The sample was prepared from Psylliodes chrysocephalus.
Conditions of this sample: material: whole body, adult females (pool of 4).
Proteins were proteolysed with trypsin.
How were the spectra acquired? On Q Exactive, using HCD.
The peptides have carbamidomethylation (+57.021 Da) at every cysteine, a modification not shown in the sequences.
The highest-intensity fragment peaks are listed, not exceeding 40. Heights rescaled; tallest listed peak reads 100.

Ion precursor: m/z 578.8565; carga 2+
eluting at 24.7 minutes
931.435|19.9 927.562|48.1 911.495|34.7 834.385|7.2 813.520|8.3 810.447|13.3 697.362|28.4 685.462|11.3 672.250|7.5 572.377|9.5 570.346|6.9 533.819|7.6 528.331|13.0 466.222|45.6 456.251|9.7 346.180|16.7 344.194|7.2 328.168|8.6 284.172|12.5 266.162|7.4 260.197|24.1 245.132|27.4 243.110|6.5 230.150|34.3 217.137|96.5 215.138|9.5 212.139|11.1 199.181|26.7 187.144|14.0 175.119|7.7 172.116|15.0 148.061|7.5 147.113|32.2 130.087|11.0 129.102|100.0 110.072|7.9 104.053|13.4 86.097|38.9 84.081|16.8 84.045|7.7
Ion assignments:
84.045  imm. Q-NH3
84.081  imm. K-NH3
86.097  imm. L/I
129.102  y1-H2O
130.087  y1-NH3
147.113  y1
212.139  b2-H2O
230.150  b2
260.197  y2
344.194  b3
528.331  y9 2+
570.346  prec-NH3 2+
572.377  y5
685.462  y6
813.520  y7
927.562  y8
Best hit: TKNQIQALLK [99%]
Elemental formula: C51H93N15O15
Calculated mass: 1155.6976 Da
Mass error: +0.8 ppm
Share of listed intensity explained: 46%
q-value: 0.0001
Residues the ladder does not order: Q6-L8